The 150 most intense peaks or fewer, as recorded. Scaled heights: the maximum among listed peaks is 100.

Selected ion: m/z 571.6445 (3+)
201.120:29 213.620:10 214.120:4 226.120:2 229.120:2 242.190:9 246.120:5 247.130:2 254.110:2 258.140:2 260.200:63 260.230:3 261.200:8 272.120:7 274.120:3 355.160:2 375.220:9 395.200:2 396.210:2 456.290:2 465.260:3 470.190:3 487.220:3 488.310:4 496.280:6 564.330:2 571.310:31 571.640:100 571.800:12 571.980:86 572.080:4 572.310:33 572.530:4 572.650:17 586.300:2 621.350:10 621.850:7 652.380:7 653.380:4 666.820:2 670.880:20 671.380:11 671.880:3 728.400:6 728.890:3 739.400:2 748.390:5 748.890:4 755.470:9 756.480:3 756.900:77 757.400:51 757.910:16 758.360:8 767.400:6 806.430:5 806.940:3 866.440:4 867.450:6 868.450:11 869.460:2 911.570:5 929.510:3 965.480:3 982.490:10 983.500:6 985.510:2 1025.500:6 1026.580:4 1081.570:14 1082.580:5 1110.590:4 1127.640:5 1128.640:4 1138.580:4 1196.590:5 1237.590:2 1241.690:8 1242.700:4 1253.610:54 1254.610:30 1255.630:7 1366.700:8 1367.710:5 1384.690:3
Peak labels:
  260.20 y2 +LK
  375.22 y3 +D
  488.31 y4 +L
  755.47 y7 +PGL
  911.57 y8 +R
  456.29 y8^2
  1026.58 y9 +D
  1127.64 y10 +T
  564.33 y10^2
  1241.69 y11 +N
  621.35 y11^2
  670.88 y12^2 +V
  728.40 y13^2 +D
  756.90 y14^2 +G
  806.43 y15^2 +V
  201.12 b2 +TV
  258.14 b3 +G
  748.39 y14-NH3^2
  355.16 b4-H2O
  214.12 int. VN
  229.12 int. LD
  496.28 int. PGLLD
  621.85 y11^2 isotope
  671.38 y12^2 isotope
  671.88 y12^2 2nd isotope
  748.89 y14-NH3^2 isotope
  756.48 y7 isotope
  757.40 y14^2 isotope
  1128.64 y10 isotope
  1242.70 y11 isotope
First choice: TVGDVNTDRPGLLDLK
Reliability: 99%
Other contenders: none
Modifications: none
Formula: C73H125N21O26
Theoretical neutral mass: 1711.9105 Da
Matched intensity: 38%
Bond coverage: 12 of 15
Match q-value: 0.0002
Measured neutral mass: 1711.912 Da
Termini: one end was not made by the enzyme
Order not shown by the fragments: P10-L12, L15-K16

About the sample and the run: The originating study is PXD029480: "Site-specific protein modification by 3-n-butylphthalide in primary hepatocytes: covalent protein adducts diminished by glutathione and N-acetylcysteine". The specimen is from Rattus norvegicus. Enzymatic digestion was performed using trypsin. Tandem mass spectra were obtained on Q Exactive HF-X.